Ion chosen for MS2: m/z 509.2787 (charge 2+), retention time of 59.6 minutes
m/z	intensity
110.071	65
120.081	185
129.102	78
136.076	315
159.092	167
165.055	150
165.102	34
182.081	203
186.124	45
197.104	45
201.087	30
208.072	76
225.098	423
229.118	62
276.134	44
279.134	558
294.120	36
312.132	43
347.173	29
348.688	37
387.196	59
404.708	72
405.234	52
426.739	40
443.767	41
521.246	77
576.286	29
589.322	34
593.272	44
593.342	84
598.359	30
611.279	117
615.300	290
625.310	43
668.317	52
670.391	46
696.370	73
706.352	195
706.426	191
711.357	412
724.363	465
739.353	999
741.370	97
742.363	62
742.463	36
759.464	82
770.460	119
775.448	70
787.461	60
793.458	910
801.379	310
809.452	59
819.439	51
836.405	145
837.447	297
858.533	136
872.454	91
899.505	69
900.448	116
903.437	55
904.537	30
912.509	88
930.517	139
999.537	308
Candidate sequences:
  SHSIARISF - confident
Modified residues: none | Chemical formula: C45H72N14O13 | Theoretical neutral mass: 1016.5403 Da | Mass error: +2.5 ppm | Bonds covered: 5 of 8 | Source protein: Peroxynitrite isomerase THAP4 (THAP4, Q8WY91) | Precursor neutral mass: 1016.543 Da | Order taken from the database: A5-S8
Peak labels:
imm. H 110.071
imm. F 120.081
a2 197.104
b2 225.098
b3-H2O 294.120
b3 312.132
b8(2+) 426.739
y5 593.342
y6 706.426
y7-H2O 775.448
y7 793.458
y8-H2O 912.509
y8 930.517

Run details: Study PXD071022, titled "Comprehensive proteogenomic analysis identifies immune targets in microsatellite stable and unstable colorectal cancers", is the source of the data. The sample was taken from Homo sapiens. Recorded for this sample: material: primary tumor tissue (colon); clinical group: colorectal adenocarcinoma; extract: HLA class I peptides (W6/32 immunoprecipitation). Undigested sample; no protease applied. The data come from Orbitrap Ascend.